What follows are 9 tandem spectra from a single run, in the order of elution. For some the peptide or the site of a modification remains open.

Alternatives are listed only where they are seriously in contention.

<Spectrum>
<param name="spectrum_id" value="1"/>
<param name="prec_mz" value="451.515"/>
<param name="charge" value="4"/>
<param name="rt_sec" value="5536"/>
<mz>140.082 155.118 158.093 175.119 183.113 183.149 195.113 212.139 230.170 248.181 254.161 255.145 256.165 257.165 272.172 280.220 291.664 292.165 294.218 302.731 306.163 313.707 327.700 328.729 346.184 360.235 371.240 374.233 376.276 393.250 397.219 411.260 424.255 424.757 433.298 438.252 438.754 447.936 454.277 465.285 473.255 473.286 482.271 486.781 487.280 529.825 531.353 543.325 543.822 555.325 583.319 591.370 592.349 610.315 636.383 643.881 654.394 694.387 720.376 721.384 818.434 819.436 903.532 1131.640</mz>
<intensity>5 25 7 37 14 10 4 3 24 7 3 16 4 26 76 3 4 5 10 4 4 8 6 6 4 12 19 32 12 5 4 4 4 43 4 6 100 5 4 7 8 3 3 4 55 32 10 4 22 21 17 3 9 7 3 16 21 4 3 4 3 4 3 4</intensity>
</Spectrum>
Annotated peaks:
- 175.119: y_1 +R
- 272.172: y_2 +P
- 371.240: y_3 +V
- 294.218: b_1++ +(tmt)-K(tmt)
- 374.233: b_2++ +C(cam)
- 438.754: b_3++ +E
- 487.280: b_4++ +P
- 543.822: b_5++ +I
- 158.093: y_1-NH3
- 254.161: y_2-H2O
- 255.145: y_2-NH3
- 454.277: y_4-H2O
- 230.170: cleaved tag
Sequence: (tmt)-K(tmt)C(cam)EPIIMTVPR selected as M+1 99%
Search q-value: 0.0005; Measured neutral mass: 1802.031 Da (M+1 peak); Order not fixed by the main ion series: I6-T8

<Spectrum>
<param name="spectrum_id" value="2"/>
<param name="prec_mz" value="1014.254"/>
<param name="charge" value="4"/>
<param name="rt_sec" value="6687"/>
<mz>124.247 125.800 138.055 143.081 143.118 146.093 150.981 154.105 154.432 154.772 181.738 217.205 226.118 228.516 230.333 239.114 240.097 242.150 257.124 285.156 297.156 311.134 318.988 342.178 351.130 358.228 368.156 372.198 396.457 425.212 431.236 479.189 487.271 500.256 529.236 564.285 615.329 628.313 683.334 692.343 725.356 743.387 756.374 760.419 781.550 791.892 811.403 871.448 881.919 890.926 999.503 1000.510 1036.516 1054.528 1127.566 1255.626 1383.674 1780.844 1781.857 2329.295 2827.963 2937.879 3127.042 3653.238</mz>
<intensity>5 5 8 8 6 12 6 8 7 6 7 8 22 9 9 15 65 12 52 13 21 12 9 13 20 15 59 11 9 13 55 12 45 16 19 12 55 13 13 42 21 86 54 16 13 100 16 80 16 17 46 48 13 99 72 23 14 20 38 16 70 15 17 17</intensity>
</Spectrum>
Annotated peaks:
- 431.236: y_3 +QQR
- 358.228: b_1 +(tmt)-Q
- 487.271: b_2 +E
- 615.329: b_3 +Q
- 743.387: b_4 +Q
- 871.448: b_5 +Q
- 999.503: b_6 +Q
- 1127.566: b_7 +Q
- 1255.626: b_8 +Q
- 1383.674: b_9 +Q
- 529.236: y_4-NH3
- 1054.528: y_9-CH4SO
- 1780.844: y_16-CH4SO
- 242.150: int. AAV
- 285.156: int. AAAA
- 297.156: int. PQA
- 342.178: int. QAAA
- 425.212: int. PQAQ
- 1000.510: b_6 M+1
- 1781.857: y_16-CH4SO M+1
Sequence: (tmt)-QEQQQQQQQQAAAVAAAATPQAQSSQPQSM(ox)LDQQR selected as M+1 70% / (tmt)-QEQQQQQQQQAAAVAAAATP(ox)QAQSSQPQSMLDQQR selected as M+1 5% / (tmt)-QEQQQQQQQQAAAVAAAATPQAQSSQP(ox)QSMLDQQR selected as M+1 5%
These differ only in where the modification sits.
Protein match: Bromodomain-containing protein 4 (BRD4, O60885); Measured neutral mass: 4052.987 Da (M+1 peak)

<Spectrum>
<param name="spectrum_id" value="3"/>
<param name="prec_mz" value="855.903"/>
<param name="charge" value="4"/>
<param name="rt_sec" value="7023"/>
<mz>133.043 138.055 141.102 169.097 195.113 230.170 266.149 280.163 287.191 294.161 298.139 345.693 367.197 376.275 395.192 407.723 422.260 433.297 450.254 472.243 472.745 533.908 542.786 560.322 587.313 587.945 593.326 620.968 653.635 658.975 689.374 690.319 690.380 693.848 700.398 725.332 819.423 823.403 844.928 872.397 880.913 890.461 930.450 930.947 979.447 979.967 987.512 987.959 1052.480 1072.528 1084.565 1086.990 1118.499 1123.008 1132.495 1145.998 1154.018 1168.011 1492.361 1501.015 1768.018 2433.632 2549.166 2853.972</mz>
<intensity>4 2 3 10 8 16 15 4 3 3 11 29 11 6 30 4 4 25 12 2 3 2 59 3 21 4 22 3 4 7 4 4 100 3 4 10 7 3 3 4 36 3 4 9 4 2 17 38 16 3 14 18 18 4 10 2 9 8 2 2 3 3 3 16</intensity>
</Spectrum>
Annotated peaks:
- 376.275: y_1 +K(tmt)
- 433.297: y_2 +G
- 593.326: y_3 +C(cam)
- 690.380: y_4 +P
- 345.693: y_4++
- 819.423: y_5 +E
- 890.461: y_6 +A
- 987.512: y_7 +P
- 1084.565: y_8 +P
- 542.786: y_8++
- 287.191: b_1 +(tmt)-G
- 450.254: b_2 +Y
- 587.313: b_3 +H
- 294.161: b_3++
- 700.398: b_4 +L
- 407.723: b_5++ +N
- 472.243: b_6++ +E
- 1072.528: b_7 +E
- 693.848: b_10++ +GTR
- 823.403: b_12++ +C(cam)V
- 880.913: b_13++ +D
- 930.450: b_14++ +V
- 987.959: b_15++ +D
- 658.975: b_15+++
- 1052.480: b_16++ +E
- 1132.495: b_17++ +C(cam)
- 1168.011: b_18++ +A
- 872.397: b_13-NH3++
- 979.447: b_15-NH3++
- 422.260: a_2
- 141.102: int. AP-CO
- 169.097: int. AP
- 195.113: int. PP
- 266.149: int. APP
- 298.139: int. PAE
- 395.192: int. PPAE
- 133.043: C(cam) immonium
- 230.170: cleaved tag
- 472.745: b_6++ M+1
- 930.947: b_14++ M+1
Sequence: (tmt)-GYHLNEEGTRC(cam)VDVDEC(cam)APPAEPC(cam)GK(tmt) selected as M+2 99%
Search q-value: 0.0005; Protein match: Fibulin-1 (FBLN1, P23142); Measured neutral mass: 3419.583 Da (M+2 peak); Order not fixed by the main ion series: G8-R10, C11-V12

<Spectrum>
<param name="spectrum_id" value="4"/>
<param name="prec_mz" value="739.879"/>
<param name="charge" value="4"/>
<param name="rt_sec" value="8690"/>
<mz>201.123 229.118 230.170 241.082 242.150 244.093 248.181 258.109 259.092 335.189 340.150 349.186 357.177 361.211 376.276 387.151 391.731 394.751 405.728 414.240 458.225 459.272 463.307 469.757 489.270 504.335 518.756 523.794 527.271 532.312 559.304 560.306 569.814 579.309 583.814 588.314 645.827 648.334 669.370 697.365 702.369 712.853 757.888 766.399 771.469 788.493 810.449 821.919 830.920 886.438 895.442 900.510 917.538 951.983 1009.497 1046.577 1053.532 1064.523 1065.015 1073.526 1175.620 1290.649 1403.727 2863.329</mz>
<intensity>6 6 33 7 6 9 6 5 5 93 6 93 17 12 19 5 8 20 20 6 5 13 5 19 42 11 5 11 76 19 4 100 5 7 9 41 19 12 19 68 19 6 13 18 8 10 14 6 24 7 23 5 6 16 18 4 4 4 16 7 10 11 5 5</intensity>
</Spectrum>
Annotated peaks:
- 376.276: y_1 +K(tmt)
- 504.335: y_2 +Q
- 788.493: y_5 +GAR
- 394.751: y_5++
- 917.538: y_6 +E
- 459.272: y_6++
- 1046.577: y_7 +E
- 523.794: y_7++
- 1175.620: y_8 +E
- 588.314: y_8++
- 1290.649: y_9 +D
- 645.827: y_9++
- 1403.727: y_10 +L
- 702.369: y_10++
- 766.399: y_11++ +Q
- 830.920: y_12++ +E
- 895.442: y_13++ +E
- 951.983: y_14++ +L
- 1009.497: y_15++ +D
- 1073.526: y_16++ +Q
- 361.211: b_1 +(tmt)-M
- 489.270: b_2 +Q
- 560.306: b_3 +A
- 697.365: b_4 +H
- 349.186: b_4++
- 810.449: b_5 +I
- 405.728: b_5++
- 469.757: b_6++ +Q
- 1053.532: b_7 +D
- 527.271: b_7++
- 583.814: b_8++ +L
- 648.334: b_9++ +E
- 712.853: b_10++ +E
- 771.469: y_5-NH3
- 900.510: y_6-NH3
- 579.309: y_8-H2O++
- 757.888: y_11-NH3++
- 821.919: y_12-H2O++
- 886.438: y_13-H2O++
- 1064.523: y_16-H2O++
- 1065.015: y_16-NH3++
- 518.756: b_7-NH3++
- 532.312: a_3
- 669.370: a_4
- 201.123: int. DL-CO
- 229.118: int. DL
- 241.082: int. EE-H2O
- 242.150: int. IQ
- 244.093: int. QD
- 258.109: int. EQ
- 259.092: int. EE
- 357.177: int. IQD
- 387.151: int. EEQ
- 230.170: cleaved tag
Sequence: (tmt)-MQAHIQDLEEQLDEEEGARQK(tmt) selected as M+1 99%
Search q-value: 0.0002; Protein match: Myosin-10 (MYH10, P35580); Measured neutral mass: 2955.487 Da (M+1 peak); Order not fixed by the main ion series: G17-R19

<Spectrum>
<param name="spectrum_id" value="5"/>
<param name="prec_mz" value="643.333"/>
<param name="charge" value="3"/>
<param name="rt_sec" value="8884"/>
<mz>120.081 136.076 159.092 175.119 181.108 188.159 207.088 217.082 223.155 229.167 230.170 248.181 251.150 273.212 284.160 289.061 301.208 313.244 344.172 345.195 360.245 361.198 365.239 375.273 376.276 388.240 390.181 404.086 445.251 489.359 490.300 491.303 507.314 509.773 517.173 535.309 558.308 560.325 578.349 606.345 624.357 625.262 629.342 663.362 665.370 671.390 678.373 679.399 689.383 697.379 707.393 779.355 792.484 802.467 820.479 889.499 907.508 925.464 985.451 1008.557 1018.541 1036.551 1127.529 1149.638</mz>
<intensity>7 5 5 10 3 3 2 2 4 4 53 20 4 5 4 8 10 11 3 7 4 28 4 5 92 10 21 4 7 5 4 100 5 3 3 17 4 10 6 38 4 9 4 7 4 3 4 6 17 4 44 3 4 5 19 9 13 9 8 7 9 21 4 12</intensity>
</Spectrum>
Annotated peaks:
- 376.276: y_1 +K(tmt)
- 491.303: y_2 +D
- 779.355: y_4 +HC(triox)
- 390.181: y_4++
- 388.240: b_2 +(tmt)-GT
- 535.309: b_3 +F
- 606.345: b_4 +A
- 707.393: b_5 +T
- 820.479: b_6 +L
- 907.508: b_7 +S
- 1036.551: b_8 +E
- 1149.638: b_9 +L
- 689.383: b_5-H2O
- 802.467: b_6-H2O
- 889.499: b_7-H2O
- 1018.541: b_8-H2O
- 360.245: a_2
- 507.314: a_3
- 578.349: a_4
- 679.399: a_5
- 792.484: a_6
- 1008.557: a_8
- 217.082: int. SE
- 223.155: int. LH-CO
- 251.150: int. LH
- 289.061: int. HC(triox)
- 404.086: int. HC(triox)D
- 517.173: int. LHC(triox)D
- 120.081: F immonium
- 230.170: cleaved tag
Sequence: (tmt)-GTFATLSELHC(triox)DK(tmt) 90%
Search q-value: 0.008; Protein match: Hemoglobin subunit beta (HBB, P68871); Measured neutral mass: 1926.977 Da; Order not fixed by the main ion series: G1-T2, H10-C11

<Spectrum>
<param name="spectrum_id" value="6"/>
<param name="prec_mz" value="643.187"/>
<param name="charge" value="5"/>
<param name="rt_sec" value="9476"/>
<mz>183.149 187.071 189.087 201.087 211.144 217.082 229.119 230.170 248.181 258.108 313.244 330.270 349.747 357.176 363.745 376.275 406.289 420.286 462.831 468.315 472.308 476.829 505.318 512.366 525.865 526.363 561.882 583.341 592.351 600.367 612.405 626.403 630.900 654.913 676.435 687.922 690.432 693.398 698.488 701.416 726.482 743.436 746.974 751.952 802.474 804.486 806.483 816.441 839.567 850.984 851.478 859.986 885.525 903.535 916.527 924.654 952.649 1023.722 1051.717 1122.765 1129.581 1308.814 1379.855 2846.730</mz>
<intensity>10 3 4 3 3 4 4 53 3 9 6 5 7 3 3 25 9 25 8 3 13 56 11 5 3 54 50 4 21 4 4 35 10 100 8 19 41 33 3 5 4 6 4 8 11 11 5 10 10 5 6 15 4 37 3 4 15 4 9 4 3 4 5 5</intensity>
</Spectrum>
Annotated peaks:
- 376.275: y_1 +K(tmt)
- 505.318: y_2 +E
- 592.351: y_3 +S
- 693.398: y_4 +T
- 806.483: y_5 +I
- 903.535: y_6 +P
- 630.900: y_7++ +K(tmt)
- 687.922: y_8++ +N
- 751.952: y_9++ +Q
- 802.474: y_10++ +T
- 859.986: y_11++ +D
- 916.527: y_12++ +I
- 726.482: b_4
- 363.745: b_4++
- 839.567: b_5 +I
- 420.286: b_5++
- 952.649: b_6 +I
- 476.829: b_6++
- 1051.717: b_7 +V
- 526.363: b_7++
- 1122.765: b_8 +A
- 561.882: b_8++
- 626.403: b_9++ +E
- 1308.814: b_10 +G
- 654.913: b_10++
- 1379.855: b_11 +A
- 690.432: b_11++
- 746.974: b_12++ +I
- 804.486: b_13++ +D
- 885.525: y_6-H2O
- 743.436: y_9-NH3++
- 850.984: y_11-H2O++
- 851.478: y_11-NH3++
- 468.315: b_6-NH3++
- 698.488: a_4
- 924.654: a_6
- 1023.722: a_7
- 183.149: int. PI-CO
- 187.071: int. EG
- 189.087: int. TS
- 201.087: int. AE
- 211.144: int. PI
- 217.082: int. DT
- 229.119: int. ID
- 258.108: int. AEG
- 357.176: int. VAEG
- 472.308: int. NK(tmt)
- 600.367: int. QNK(tmt)
- 701.416: int. TQNK(tmt)
- 230.170: cleaved tag
Sequence: (tmt)-RLNIIIVAEGAIDTQNK(tmt)PITSEK(tmt) selected as M+1 99%
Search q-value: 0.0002; Protein match: ATP-dependent 6-phosphofructokinase, platelet type (PFKP, Q01813); Measured neutral mass: 3210.899 Da (M+1 peak); Order not fixed by the main ion series: R1-I4

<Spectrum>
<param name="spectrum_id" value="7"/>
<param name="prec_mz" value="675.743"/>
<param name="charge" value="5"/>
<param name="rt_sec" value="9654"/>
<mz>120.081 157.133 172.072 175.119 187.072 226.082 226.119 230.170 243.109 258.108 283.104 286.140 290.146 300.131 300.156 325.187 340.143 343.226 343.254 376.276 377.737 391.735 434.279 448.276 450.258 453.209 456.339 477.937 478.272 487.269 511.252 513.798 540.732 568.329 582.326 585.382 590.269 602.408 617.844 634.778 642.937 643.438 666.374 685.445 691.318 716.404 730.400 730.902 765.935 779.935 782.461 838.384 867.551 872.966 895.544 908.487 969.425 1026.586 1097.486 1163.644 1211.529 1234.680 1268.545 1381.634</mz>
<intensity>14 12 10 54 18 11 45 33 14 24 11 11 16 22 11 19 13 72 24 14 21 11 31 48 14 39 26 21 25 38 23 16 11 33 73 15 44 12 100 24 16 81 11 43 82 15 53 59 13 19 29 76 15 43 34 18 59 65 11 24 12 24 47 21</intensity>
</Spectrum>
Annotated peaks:
- 175.119: y_1 +R
- 290.146: y_2 +D
- 453.209: y_3 +Y
- 590.269: y_4 +H
- 691.318: y_5 +T
- 838.384: y_6 +F
- 969.425: y_7 +M
- 1097.486: y_8 +Q
- 1211.529: y_9 +N
- 1268.545: y_10 +G
- 634.778: y_10++
- 1381.634: y_11 +L
- 343.254: b_1 +(tmt)-L
- 456.339: b_2 +L
- 585.382: b_3 +E
- 540.732: y_8-NH3++
- 782.461: b_5-CH4SO
- 895.544: b_6-CH4SO
- 1026.586: b_7-CH4SO
- 1163.644: b_8-CH4SO
- 1234.680: b_9-CH4SO
- 258.108: int. ADA
- 286.140: int. VAD
- 300.131: int. GNQ
- 300.156: int. DAI
- 325.187: int. PQV
- 340.143: int. MHA
- 511.252: int. PQVAD
- 120.081: F immonium
- 230.170: cleaved tag
Sequence: (tmt)-LLEM(ox)NLMHAPQVADAILGNQMFTHYDR selected as M+1 75% / (tmt)-LLEMNLM(ox)HAPQVADAILGNQMFTHYDR selected as M+1 20%
These differ only in where the modification sits.
Protein match: Clathrin heavy chain 1 (CLTC, Q00610); Measured neutral mass: 3373.679 Da (M+1 peak)

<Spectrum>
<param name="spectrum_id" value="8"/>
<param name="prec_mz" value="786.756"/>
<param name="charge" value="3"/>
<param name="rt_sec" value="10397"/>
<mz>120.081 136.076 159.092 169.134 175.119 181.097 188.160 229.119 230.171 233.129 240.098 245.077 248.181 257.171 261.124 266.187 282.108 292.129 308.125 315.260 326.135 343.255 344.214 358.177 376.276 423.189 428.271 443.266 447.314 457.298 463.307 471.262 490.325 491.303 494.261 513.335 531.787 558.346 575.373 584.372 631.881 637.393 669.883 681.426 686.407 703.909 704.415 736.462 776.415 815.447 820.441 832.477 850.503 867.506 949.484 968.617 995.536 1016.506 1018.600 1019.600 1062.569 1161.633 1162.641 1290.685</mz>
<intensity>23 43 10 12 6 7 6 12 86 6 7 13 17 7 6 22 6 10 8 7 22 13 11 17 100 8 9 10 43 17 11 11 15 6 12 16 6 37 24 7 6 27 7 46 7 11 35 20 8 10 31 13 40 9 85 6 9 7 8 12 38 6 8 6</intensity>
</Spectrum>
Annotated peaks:
- 376.276: y_1 +K(tmt)
- 447.314: y_2 +A
- 575.373: y_3 +Q
- 704.415: y_4 +E
- 832.477: y_5 +Q
- 995.536: y_6 +Y
- 344.214: b_1 +(tmt)-N
- 457.298: b_2 +I
- 558.346: b_3 +T
- 820.441: b_5 +FD
- 949.484: b_6 +E
- 1062.569: b_7 +L
- 1161.633: b_8 +V
- 1290.685: b_9 +E
- 686.407: y_4-H2O
- 815.447: y_5-NH3
- 229.119: int. VE
- 245.077: int. DE
- 292.129: int. YQ
- 120.081: F immonium
- 136.076: Y immonium
- 230.171: cleaved tag
- 1162.641: b_8 M+1
Sequence: (tmt)-NITFDELVEAYQEQAK(tmt) selected as M+2 99%
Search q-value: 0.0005; Protein match: Methionine synthase (MTR, Q99707); Measured neutral mass: 2357.246 Da (M+2 peak); Order not fixed by the main ion series: F4-D5

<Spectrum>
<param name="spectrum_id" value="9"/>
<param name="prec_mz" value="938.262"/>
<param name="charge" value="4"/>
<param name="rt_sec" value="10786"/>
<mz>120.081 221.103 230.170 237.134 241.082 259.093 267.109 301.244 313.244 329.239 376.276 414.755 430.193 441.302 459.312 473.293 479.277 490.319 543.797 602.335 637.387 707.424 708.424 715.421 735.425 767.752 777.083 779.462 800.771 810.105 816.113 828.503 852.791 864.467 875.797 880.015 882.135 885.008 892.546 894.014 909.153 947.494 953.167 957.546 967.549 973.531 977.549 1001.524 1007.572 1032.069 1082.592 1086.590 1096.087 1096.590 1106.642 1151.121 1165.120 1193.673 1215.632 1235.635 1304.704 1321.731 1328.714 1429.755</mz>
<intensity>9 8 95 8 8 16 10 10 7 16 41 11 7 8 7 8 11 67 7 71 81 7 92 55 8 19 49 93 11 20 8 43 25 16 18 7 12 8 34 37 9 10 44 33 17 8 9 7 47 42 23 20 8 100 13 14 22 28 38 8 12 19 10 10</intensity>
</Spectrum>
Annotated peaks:
- 376.276: y_1 +K(tmt)
- 490.319: y_2 +N
- 637.387: y_3 +F
- 708.424: y_4 +A
- 779.462: y_5 +A
- 892.546: y_6 +I
- 1007.572: y_7 +D
- 1106.642: y_8 +V
- 1193.673: y_9 +S
- 1321.731: y_10 +Q
- 329.239: b_1 +(tmt)-V
- 602.335: b_4 +GTD
- 715.421: b_5 +L
- 828.503: b_6 +L
- 957.546: b_7 +E
- 1086.590: b_8 +E
- 1215.632: b_9 +E
- 1328.714: b_10 +I
- 1429.755: b_11 +T
- 894.014: b_12++ +K(tmt)
- 967.549: b_13++ +F
- 1032.069: b_14++ +E
- 1096.590: b_15++ +E
- 1165.120: b_16++ +H
- 777.083: b_16+++
- 810.105: b_17+++ +V
- 852.791: b_18+++ +Q
- 953.167: b_21+++ +SVD
- 473.293: y_2-NH3
- 1304.704: y_10-NH3
- 885.008: b_12-H2O++
- 301.244: a_1
- 459.312: a_3
- 237.134: int. HV
- 241.082: int. EE-H2O
- 259.093: int. EE
- 267.109: int. EH
- 430.193: int. QSVD
- 735.425: int. TK(tmt)FE
- 120.081: F immonium
- 230.170: cleaved tag
Sequence: (tmt)-VGTDLLEEEITK(tmt)FEEHVQSVDIAAFNK(tmt) selected as M+1 99%
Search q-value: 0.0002; Protein match: Elongation factor 1-delta (EEF1D, P29692); Measured neutral mass: 3749.019 Da (M+1 peak); Order not fixed by the main ion series: G2-D4

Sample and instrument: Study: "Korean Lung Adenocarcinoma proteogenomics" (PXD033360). Organism of origin: Homo sapiens. Recorded for this sample: material: lung tissue; clinical group: never-smoker lung adenocarcinoma without EGFR or ALK alteration; extract: tryptic peptides, high-pH reversed-phase fraction, global proteome; fraction: 14. Enzyme: trypsin. Setup: Q Exactive, HCD.